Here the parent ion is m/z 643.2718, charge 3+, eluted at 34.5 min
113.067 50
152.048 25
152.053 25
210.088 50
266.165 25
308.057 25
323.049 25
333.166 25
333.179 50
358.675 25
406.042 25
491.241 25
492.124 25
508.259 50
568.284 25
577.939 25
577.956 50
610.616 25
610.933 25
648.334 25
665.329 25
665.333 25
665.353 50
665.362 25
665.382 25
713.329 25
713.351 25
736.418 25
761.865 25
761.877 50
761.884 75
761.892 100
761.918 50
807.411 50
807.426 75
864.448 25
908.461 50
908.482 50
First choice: S[Phospho]AS[Phospho]PPAPDHTAAPQQHR (prob. 90%)
Theoretical neutral mass: 1926.7775 Da | Precursor mass error: +8.3 ppm | Bond coverage: 6 of 16 | Protein's organism: Chlamydomonas reinhardtii | Measured neutral mass: 1926.794 Da | Residues whose order the peaks leave open: S1-S3, P5-H9, Q14-R17
Peaks accounted for:
113.067 50 unknown
152.048 25 unknown
152.053 25 unknown
210.088 50 unknown
266.165 25 unknown
308.057 25 unknown
323.049 25 unknown
333.166 25 unknown
333.179 50 y5(2+)
358.675 25 unknown
406.042 25 b3
491.241 25 unknown
492.124 25 unknown
508.259 50 y14(3+)
568.284 25 y4
577.939 25 unknown
577.956 50 unknown
610.616 25 parent-H3PO4(3+)
610.933 25 unknown
648.334 25 y5-NH3
665.329 25 unknown
665.333 25 unknown
665.353 50 y5
665.362 25 unknown
665.382 25 unknown
713.329 25 unknown
713.351 25 y13(2+)
736.418 25 unknown
761.865 25 unknown
761.877 50 y14(2+)
761.884 75 unknown
761.892 100 unknown
761.918 50 unknown
807.411 50 unknown
807.426 75 y7
864.448 25 unknown
908.461 50 y8
908.482 50 unknown

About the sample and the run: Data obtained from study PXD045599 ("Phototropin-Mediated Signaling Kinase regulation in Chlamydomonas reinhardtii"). organism=Chlamydomonas reinhardtii. Phosphoproteomics of Chlamydomonas reinhardtii wild type and phototropin mutant cells to find kinases in the phototropin signaling pathway. Cells were dark acclimated and then exposed to blue light. Digestion: trypsin. Analysis was carried out on TripleTOF 5600.